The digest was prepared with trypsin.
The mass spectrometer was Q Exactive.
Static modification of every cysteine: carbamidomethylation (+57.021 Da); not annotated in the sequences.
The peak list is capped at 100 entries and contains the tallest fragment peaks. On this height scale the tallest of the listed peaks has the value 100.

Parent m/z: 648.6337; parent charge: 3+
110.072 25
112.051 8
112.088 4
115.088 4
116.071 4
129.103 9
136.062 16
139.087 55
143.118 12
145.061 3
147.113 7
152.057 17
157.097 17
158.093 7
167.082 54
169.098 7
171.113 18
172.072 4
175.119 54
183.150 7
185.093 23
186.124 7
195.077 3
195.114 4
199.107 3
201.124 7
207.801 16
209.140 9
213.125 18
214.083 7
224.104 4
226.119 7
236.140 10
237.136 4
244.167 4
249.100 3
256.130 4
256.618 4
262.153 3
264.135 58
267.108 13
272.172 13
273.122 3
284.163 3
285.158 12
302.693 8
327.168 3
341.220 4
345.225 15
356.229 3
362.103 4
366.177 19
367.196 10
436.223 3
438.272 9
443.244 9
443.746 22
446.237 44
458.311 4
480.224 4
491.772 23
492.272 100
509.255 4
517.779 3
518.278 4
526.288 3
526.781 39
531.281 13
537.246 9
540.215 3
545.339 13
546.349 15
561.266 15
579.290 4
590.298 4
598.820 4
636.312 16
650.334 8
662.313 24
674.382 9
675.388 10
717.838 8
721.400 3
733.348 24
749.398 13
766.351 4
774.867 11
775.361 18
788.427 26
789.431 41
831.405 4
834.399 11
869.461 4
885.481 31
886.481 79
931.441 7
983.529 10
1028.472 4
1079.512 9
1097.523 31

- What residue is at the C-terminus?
  Arginine [R].

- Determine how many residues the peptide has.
  18 amino acid residues.

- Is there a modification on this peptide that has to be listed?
  Yes, namely phosphorylation on S9.

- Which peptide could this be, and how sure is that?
  1. LGNVEHVPS(+79.97)PTATDGVDR (0.99)

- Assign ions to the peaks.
  110.072 imm H; 112.088 imm R-NH3; 143.118 a2; 158.093 y1-NH3; 171.113 b2; 175.119 y1; 195.114 y3 2+; 273.122 y2-NH3; 285.158 b3; 366.177 int. VEH; 367.196 b4-NH3; 446.237 y4; 480.224 int. NVEH; 561.266 y5; 650.334 b6; 662.313 y6; 721.400 a7; 733.348 y7; 749.398 b7; 834.399 y8; 931.441 y9; 1097.523 y11-H3PO4

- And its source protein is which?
  DUF2293 domain-containing protein (NCU06734, Q1K8U8), residues 407 to 424.